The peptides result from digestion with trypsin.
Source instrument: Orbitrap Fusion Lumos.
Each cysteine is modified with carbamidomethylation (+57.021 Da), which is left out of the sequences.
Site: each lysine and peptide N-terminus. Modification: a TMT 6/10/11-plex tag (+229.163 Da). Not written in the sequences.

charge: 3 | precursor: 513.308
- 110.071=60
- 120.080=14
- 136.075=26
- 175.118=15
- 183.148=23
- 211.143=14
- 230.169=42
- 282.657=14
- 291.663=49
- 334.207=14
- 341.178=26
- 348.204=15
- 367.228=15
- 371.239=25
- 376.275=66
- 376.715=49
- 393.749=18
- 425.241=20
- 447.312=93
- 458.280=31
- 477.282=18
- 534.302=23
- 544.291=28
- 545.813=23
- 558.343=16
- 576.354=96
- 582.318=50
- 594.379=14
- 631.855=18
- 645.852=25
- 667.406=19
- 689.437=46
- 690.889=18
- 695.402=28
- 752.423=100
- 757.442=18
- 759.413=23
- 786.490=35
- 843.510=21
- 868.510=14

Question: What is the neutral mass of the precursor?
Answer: By the relation M = (m/z − 1.00728) × 3, M is 1536.902 Da.

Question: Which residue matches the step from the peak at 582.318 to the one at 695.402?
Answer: It works out to 113.084, which fits leucine or isoleucine (L/I) (residue mass 113.084).

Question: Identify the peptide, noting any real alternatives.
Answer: HTNLGPLEAK
Confidence in the match: almost certain

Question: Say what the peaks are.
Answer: b5 at 752.423, y3 at 576.354, y2 at 447.312, y1 at 376.275, Imm-H at 110.071, b3 at 582.318, b5++ at 376.715, b3++ at 291.663, y4 at 689.437, cleaved tag at 230.169, y5 at 786.490, b4 at 695.402, internal PL-CO at 183.148, y6 at 843.510, b6++ at 425.241, a4 at 667.406, y5++ at 393.749, y3-H2O at 558.343, b1 at 367.228, b4++ at 348.204, internal PL at 211.143, b3-H2O++ at 282.657

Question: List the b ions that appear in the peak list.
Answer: b1, b3, b4, b5 and b6.

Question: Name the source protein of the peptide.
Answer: MACPF domain-containing protein (C8A, A0ABI8A625), residues 476 to 485.

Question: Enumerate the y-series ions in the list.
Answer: y1, y2, y3, y4, y5 and y6.

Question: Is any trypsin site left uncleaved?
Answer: No, none.